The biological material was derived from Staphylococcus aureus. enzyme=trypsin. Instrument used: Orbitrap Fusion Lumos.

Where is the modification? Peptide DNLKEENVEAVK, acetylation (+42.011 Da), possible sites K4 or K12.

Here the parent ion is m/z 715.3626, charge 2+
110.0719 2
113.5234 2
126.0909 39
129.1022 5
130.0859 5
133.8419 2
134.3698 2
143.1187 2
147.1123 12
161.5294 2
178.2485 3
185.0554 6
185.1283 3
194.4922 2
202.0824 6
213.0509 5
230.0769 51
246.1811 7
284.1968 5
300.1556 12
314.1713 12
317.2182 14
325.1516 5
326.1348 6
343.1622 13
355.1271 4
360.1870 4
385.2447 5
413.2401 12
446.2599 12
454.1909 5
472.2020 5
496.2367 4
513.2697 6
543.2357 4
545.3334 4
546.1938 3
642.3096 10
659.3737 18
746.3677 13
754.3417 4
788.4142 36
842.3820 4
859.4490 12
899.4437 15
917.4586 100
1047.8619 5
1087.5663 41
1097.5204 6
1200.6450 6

Ion(s) y6+ at 659.3737, y7+ at 788.4142 and y8+ at 917.4586: match for K4, no match for K12. So it is K4: DNLK[Acetyl]EENVEAVK.

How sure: very likely, 90%
Ion assignments: 147.1123 [y1+] | 246.1811 [y2+] | 317.2182 [y3+] | 446.2599 [y4+] | 545.3334 [y5+] | 659.3737 [y6+] | 788.4142 [y7+] | 917.4586 [y8+] | 1087.5663 [y9+] | 1200.6450 [y10+] | 230.0769 [b2+] | 343.1622 [b3+] | 513.2697 [b4+] | 642.3096 [b5+] | 129.1022 [y1-H2O+] | 130.0859 [y1-NH3+] | 899.4437 [y8-H2O+] | 213.0509 [b2-NH3+] | 325.1516 [b3-H2O+] | 326.1348 [b3-NH3+] | 496.2367 [b4-NH3+] | 202.0824 [a2+] | 284.1968 [int(LK[Acetyl])] | 300.1556 [int(K[Acetyl]E)] | 413.2401 [int(LK[Acetyl]E)] | 472.2020 [int(EENV)] | 126.0909 [immonium K(ac)-NH3] | 143.1187 [immonium K(ac)]